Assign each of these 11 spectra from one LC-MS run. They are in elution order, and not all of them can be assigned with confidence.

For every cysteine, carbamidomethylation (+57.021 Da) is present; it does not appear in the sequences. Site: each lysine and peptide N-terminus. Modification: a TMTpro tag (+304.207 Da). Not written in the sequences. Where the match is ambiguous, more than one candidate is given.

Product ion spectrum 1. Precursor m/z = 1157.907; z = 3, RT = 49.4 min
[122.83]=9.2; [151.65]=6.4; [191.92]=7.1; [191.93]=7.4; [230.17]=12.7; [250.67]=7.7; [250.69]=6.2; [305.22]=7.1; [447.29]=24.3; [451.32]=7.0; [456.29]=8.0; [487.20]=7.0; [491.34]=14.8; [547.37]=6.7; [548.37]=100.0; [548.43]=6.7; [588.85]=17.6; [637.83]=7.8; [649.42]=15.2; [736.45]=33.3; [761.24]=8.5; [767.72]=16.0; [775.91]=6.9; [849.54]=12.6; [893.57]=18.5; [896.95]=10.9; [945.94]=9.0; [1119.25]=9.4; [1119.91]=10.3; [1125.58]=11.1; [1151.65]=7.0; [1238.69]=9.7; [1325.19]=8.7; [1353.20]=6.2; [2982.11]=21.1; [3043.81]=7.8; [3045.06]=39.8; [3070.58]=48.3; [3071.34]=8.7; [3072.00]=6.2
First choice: SKS[+79.9663]PADSGNDQDANGTSSSQLSTPK
Probability correct: 70%
Runners-up: S[+79.9663]KSPADSGNDQDANGTSSSQLSTPK, 20%
Too few site-determining ions to place the modification firmly.
Protein match: Neuronal migration protein doublecortin (Dcx, O88809)
Annotation for the first candidate: cleaved tag at 305.22, b3-H3PO4²⁺ at 447.29, y1 at 451.32, y2 at 548.37, b6-H3PO4²⁺ at 588.85, b6²⁺ at 637.83, y3 at 649.42, y4 at 736.45, y5 at 849.54, b3-H3PO4 at 893.57, b12-H3PO4²⁺ at 896.95, b12²⁺ at 945.94, y8 at 1151.65, y9 at 1238.69

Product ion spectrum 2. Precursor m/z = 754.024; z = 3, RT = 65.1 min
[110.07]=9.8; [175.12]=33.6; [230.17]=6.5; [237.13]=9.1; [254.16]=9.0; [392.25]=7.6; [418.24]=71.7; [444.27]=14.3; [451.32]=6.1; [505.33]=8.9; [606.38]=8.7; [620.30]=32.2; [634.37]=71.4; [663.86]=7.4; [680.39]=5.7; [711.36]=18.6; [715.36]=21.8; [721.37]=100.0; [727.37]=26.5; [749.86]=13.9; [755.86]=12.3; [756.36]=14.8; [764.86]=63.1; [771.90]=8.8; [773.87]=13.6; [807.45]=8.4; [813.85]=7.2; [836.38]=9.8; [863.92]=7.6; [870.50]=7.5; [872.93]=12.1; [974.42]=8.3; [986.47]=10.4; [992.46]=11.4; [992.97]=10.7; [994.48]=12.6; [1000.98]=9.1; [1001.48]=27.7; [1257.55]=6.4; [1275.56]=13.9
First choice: SLEPRPWSS[+79.9663]TDSDGSVR
Probability correct: 70%
Runners-up: SLEPRPWS[+79.9663]STDSDGSVR, 30%
Too few site-determining ions to place the modification firmly.
Protein match: R3H domain-containing protein 2 (R3hdm2, Q80TM6)
Annotation for the first candidate: y1 at 175.12, internal PR at 254.16, b1 at 392.25, y4 at 418.24, b5²⁺ at 444.27, b2 at 505.33, a3 at 606.38, y6 at 620.30, b3 at 634.37, b9-H3PO4²⁺ at 663.86, precursor-H3PO4³⁺ at 721.37, y14-H3PO4²⁺ at 764.86, b11-H3PO4²⁺ at 771.90, y14²⁺ at 813.85, y8 at 836.38, b5-NH3 at 870.50, b13-H3PO4²⁺ at 872.93, y12-H3PO4 at 1275.56

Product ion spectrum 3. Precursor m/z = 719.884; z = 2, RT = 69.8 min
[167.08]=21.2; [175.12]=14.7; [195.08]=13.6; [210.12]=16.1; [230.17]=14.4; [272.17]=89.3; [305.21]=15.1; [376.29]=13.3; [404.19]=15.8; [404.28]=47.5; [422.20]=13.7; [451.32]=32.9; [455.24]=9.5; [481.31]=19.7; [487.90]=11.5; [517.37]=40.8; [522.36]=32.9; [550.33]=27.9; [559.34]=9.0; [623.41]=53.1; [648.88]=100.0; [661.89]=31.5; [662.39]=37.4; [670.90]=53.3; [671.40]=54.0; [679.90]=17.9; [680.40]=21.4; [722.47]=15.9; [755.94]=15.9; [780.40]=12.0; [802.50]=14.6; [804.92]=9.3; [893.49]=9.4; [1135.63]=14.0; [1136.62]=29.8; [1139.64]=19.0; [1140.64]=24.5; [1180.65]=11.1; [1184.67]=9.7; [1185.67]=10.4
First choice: VLPTSPTS[+79.9663]PR
Probability correct: 90%
Runners-up: VLPTSPT[+79.9663]SPR, 5%
Too few site-determining ions to place the modification firmly.
Mods: phosphorylation on S8
Protein match: SH3 and multiple ankyrin repeat domains protein 1 (Shank1, D3YZU1)
Annotation for the first candidate: y1 at 175.12, y2 at 272.17, cleaved tag at 305.21, a1 at 376.29, b1 at 404.28, b2 at 517.37, precursor-H3PO4²⁺ at 670.90, precursor-H3PO4²⁺ isotope at 671.40, b5 at 802.50

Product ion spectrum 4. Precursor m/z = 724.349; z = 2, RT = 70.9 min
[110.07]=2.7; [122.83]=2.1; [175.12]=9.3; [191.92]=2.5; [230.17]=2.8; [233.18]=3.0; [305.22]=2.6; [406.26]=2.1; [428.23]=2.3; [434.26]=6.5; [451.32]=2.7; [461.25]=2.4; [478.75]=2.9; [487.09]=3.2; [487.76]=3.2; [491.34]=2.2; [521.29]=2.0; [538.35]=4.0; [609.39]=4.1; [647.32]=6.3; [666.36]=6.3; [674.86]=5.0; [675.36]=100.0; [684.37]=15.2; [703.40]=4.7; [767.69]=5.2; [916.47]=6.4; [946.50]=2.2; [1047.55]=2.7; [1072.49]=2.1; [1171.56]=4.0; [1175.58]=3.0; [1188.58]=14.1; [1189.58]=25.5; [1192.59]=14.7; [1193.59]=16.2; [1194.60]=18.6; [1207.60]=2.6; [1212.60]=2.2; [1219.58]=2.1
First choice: ESLS[+79.9663]WGTQR
Probability correct: 98%
Runners-up: none close
Mods: phosphorylation on S4
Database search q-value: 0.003
Protein match: Voltage-dependent N-type calcium channel subunit alpha-1B (Cacna1b, O55017)
Annotation: y1 at 175.12, cleaved tag at 305.22, a1 at 406.26, b1 at 434.26, y4 at 461.25, b2 at 521.29, y5 at 647.32, precursor-H3PO4²⁺ at 675.36, b4-H3PO4 at 703.40, y8-H3PO4 at 916.47, b6-H3PO4 at 946.50, b7-H3PO4 at 1047.55

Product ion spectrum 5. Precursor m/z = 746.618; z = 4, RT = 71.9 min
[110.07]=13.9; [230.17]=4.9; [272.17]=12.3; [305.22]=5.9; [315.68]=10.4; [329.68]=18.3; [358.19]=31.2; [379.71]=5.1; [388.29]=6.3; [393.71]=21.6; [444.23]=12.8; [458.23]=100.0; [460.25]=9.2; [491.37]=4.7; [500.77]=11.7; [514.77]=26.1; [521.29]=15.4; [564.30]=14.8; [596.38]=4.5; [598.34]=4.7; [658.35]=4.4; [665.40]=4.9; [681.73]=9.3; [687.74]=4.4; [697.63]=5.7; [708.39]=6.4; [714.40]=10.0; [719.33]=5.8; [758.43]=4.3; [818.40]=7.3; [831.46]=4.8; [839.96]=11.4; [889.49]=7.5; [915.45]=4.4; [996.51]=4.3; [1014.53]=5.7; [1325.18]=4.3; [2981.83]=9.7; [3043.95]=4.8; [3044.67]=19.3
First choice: TDHGAEIVY[+79.9663]KS[+79.9663]PVVSGDTSPR
Probability correct: 99%
Runners-up: none close
Mods: phosphorylation on Y9 and phosphorylation on S11
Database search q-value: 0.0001
Protein match: Microtubule-associated protein tau (Mapt, P10637)
Annotation: imm(H) at 110.07, y2 at 272.17, cleaved tag at 305.22, b3²⁺ at 329.68, b4²⁺ at 358.19, b5²⁺ at 393.71, b6²⁺ at 458.23, y4 at 460.25, b7²⁺ at 514.77, b2 at 521.29, b8²⁺ at 564.30, b3 at 658.35, y7 at 719.33, y12-H3PO4²⁺ at 758.43, y8 at 818.40, b6 at 915.45, y10-H2O at 996.51, y10 at 1014.53

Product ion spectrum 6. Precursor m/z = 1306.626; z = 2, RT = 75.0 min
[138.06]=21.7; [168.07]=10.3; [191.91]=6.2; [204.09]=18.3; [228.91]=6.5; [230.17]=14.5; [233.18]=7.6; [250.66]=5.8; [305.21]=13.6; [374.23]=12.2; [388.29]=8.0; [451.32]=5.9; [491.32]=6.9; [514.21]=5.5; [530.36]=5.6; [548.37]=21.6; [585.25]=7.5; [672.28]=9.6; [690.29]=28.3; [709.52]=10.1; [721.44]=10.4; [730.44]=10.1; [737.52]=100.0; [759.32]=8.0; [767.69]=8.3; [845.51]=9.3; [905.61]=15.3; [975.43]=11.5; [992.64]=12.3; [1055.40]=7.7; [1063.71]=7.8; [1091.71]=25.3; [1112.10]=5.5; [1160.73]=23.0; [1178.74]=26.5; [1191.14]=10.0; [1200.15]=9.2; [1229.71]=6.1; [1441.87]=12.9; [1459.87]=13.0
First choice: KPASVSPTT[+79.9663]PTS[+79.9663]PTEGEAS
Probability correct: 50%
Runners-up: KPASVSPT[+79.9663]TPTS[+79.9663]PTEGEAS, 20%; KPASVS[+79.9663]PTTPTS[+79.9663]PTEGEAS, 10%
Too few site-determining ions to place the modification firmly.
Protein match: Cytoplasmic dynein 1 light intermediate chain 1 (Dync1li1, Q8R1Q8)
Annotation for the first candidate: cleaved tag at 305.21, internal PTEGE at 514.21, internal PTEGEA at 585.25, y7-H2O at 672.28, y7 at 690.29, a1 at 709.52, b9-H3PO4²⁺ at 730.44, b1 at 737.52, y8-H3PO4 at 759.32, b3 at 905.61, b4 at 992.64, y10 at 1055.40, a5 at 1063.71, b5 at 1091.71, b6-H2O at 1160.73, b6 at 1178.74, b9-H3PO4 at 1459.87

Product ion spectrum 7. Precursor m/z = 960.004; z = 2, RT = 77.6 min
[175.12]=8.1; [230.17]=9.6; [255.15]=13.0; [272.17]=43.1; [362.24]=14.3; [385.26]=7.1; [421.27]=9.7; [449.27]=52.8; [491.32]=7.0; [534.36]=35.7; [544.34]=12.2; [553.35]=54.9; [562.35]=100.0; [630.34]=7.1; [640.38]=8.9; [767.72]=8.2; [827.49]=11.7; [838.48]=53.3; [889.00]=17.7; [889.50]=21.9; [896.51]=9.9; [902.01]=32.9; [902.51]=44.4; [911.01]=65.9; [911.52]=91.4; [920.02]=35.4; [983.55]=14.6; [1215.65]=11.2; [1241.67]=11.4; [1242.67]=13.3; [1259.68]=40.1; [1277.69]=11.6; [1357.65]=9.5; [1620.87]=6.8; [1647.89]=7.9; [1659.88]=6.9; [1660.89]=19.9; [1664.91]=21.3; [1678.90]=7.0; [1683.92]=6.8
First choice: GSLPPASS[+79.9663]PTSPALPR
Probability correct: 70%
Runners-up: GSLPPAS[+79.9663]SPTSPALPR, 25%
Too few site-determining ions to place the modification firmly.
Protein match: SH3 and multiple ankyrin repeat domains protein 1 (Shank1, D3YZU1)
Annotation for the first candidate: y1 at 175.12, y2-NH3 at 255.15, y2 at 272.17, b1 at 362.24, y3 at 385.26, a2 at 421.27, b2 at 449.27, a3 at 534.36, b3-H2O at 544.34, y5 at 553.35, b3 at 562.35, y13-H3PO4²⁺ at 630.34, y6 at 640.38, b6 at 827.49, y8 at 838.48, precursor-H3PO4²⁺ at 911.01, precursor-H3PO4²⁺ isotope at 911.52, b8-H3PO4 at 983.55, y13-H3PO4 at 1259.68, y13 at 1357.65

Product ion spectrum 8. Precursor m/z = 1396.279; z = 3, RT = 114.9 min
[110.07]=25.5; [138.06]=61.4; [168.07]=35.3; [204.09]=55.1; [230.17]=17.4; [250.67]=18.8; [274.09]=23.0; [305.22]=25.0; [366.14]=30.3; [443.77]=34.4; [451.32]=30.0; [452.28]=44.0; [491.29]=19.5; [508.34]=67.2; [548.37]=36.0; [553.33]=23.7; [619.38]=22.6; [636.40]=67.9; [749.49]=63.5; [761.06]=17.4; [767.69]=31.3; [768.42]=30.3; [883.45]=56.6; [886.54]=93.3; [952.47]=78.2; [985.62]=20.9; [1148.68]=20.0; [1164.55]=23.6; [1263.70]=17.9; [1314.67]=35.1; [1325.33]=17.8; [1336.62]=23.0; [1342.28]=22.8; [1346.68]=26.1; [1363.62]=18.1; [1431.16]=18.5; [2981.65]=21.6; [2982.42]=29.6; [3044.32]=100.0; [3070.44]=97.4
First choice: FTSQDS[+79.9663]PDGQYENSEGGWM[+15.9949]EDYDYVHLQGK
Probability correct: 90%
Runners-up: none close
Mods: phosphorylation on S6 and oxidation on M19
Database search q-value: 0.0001
Protein match: Breast cancer anti-estrogen resistance protein 1 (Bcar1, Q61140)
Annotation: imm(H) at 110.07, cleaved tag at 305.22, y5²⁺ at 443.77, y1 at 451.32, b1 at 452.28, y2 at 508.34, b2 at 553.33, y3-NH3 at 619.38, y3 at 636.40, y4 at 749.49, b4 at 768.42, b5 at 883.45, y5 at 886.54, b6-H3PO4 at 952.47, y6 at 985.62, y7 at 1148.68, b8-H3PO4 at 1164.55, y8 at 1263.70, precursor-H3PO4³⁺ at 1363.62

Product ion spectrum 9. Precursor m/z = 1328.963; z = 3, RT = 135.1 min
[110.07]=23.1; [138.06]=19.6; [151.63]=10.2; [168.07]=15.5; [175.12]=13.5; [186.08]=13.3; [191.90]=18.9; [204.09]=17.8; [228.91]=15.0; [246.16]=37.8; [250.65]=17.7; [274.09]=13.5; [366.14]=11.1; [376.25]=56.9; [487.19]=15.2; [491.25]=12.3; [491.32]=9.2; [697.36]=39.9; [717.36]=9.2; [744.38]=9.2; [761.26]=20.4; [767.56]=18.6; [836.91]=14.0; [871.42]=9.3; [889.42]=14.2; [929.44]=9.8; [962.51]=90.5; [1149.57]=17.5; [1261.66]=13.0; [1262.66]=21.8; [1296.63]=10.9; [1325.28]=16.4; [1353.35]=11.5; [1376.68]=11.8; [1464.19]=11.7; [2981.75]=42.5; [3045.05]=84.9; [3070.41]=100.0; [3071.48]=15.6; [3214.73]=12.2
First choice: APEGDDFLSLHADS[+79.9663]DGEGALQVDLGEPPAPPAADAR
Probability correct: 85%
Runners-up: none close
Mods: phosphorylation on S14
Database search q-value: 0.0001
Protein match: Splicing factor, arginine/serine-rich 19 (Scaf1, Q5U4C3)
Annotation: imm(H) at 110.07, y1 at 175.12, y2 at 246.16, b1 at 376.25, y7 at 697.36, b13²⁺ at 836.91, b6 at 889.42, y10 at 962.51, b8 at 1149.57, y13 at 1261.66, y14 at 1376.68

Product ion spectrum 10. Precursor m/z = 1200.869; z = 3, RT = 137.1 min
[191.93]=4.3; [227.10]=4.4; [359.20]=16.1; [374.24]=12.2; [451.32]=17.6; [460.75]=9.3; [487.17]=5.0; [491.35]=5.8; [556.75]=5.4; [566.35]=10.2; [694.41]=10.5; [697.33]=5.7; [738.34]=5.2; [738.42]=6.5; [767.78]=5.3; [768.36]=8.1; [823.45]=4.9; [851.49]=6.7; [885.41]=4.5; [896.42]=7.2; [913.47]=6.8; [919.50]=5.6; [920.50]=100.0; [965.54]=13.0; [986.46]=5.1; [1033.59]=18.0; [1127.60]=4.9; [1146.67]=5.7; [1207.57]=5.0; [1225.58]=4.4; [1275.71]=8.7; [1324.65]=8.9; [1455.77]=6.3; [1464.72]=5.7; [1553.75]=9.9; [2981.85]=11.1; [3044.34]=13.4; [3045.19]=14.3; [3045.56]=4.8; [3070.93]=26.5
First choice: AGSAFLNPEGDS[+79.9663]STEAENDPQLTFYTDPSR
Probability correct: 40%
Runners-up: AGSAFLNPEGDSS[+79.9663]TEAENDPQLTFYTDPSR, 30%; AGSAFLNPEGDSST[+79.9663]EAENDPQLTFYTDPSR, 15%
Too few site-determining ions to place the modification firmly.
Protein match: Astrotactin-1 (Astn1, Q61137)
Annotation for the first candidate: y3 at 359.20, y6 at 738.34, b5 at 738.42, y13-H2O²⁺ at 768.36, b6 at 851.49, y7 at 885.41, b7 at 965.54, y8 at 986.46, y11 at 1324.65

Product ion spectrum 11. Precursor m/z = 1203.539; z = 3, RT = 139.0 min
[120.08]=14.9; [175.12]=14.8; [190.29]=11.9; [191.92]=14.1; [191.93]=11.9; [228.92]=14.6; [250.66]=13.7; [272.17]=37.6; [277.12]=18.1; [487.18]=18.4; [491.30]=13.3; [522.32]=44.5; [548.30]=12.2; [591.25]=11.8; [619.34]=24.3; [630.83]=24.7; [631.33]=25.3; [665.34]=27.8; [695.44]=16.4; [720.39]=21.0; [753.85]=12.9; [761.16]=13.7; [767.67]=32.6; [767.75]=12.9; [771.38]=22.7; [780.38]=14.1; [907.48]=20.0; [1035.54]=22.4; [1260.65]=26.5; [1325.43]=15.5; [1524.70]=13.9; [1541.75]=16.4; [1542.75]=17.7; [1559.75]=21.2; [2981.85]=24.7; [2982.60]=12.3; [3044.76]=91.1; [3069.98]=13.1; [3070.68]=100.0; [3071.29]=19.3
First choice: GGEATWS[+79.9663]GSEFEISFPDS[+79.9663]PGAQAQADHLPR
Probability correct: 60%
Runners-up: GGEATWSGS[+79.9663]EFEISFPDS[+79.9663]PGAQAQADHLPR, 20%
Too few site-determining ions to place the modification firmly.
Protein match: Golgi reassembly-stacking protein 1 (Gorasp1, Q91X51)
Annotation for the first candidate: imm(F) at 120.08, y1 at 175.12, y2 at 272.17, y4 at 522.32, b3 at 548.30, b4 at 619.34, y12²⁺ at 630.83, y12²⁺ isotope at 631.33, y13-H3PO4²⁺ at 665.34, b5 at 720.39, y15-H3PO4²⁺ at 771.38, y8 at 907.48, y9 at 1035.54, y12 at 1260.65, b12-H3PO4 at 1524.70, y15-H3PO4 at 1541.75, y15-H3PO4 isotope at 1542.75

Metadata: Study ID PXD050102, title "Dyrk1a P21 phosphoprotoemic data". Sample organism: Mus musculus. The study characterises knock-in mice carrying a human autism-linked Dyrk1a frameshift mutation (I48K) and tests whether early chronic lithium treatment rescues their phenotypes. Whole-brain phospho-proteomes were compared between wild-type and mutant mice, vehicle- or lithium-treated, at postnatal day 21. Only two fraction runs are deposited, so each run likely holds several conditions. Sample conditions: material: whole brain; time: postnatal day 21; extract: phosphopeptide immunoaffinity enrichment. Proteolysis: trypsin. Fragment spectra were generated by HCD and measured on Orbitrap Fusion.